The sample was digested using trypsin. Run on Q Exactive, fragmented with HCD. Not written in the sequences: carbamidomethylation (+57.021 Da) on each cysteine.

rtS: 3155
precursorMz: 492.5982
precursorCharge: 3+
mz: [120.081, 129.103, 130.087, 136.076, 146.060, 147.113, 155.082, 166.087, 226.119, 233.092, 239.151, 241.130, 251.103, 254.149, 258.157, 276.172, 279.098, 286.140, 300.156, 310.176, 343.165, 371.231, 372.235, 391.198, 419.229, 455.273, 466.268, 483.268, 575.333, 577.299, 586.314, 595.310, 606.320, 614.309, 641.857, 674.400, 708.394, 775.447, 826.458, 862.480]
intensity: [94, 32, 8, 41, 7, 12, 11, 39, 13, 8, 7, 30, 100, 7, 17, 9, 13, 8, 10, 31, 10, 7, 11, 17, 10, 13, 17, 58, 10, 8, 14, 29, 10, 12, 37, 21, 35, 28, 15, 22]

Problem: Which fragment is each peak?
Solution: y1 +F (166.087), y4 +PGV (419.229), y5 +R (575.333), y6 +V (674.400), y7 +T (775.447), y8 +S (862.480), b2 +TR (258.157), b4 +PQ (483.268), b5 +M (614.309), b11++ (606.320), b2-NH3 (241.130), a4 (455.273), a5 (586.314), int(PGV) (254.149), immonium F (120.081)

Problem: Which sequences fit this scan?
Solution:
1) TRPQMSTVRPGVF (99%)

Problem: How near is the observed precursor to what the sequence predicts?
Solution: The mass error is +0.9 ppm, as the calculated m/z is 492.5978.

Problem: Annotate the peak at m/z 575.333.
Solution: m/z 575.333 is identified as y5, representing the last 5 residues (RPGVF), charge 1+.

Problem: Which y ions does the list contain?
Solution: y1, y4, y5, y6, y7 and y8.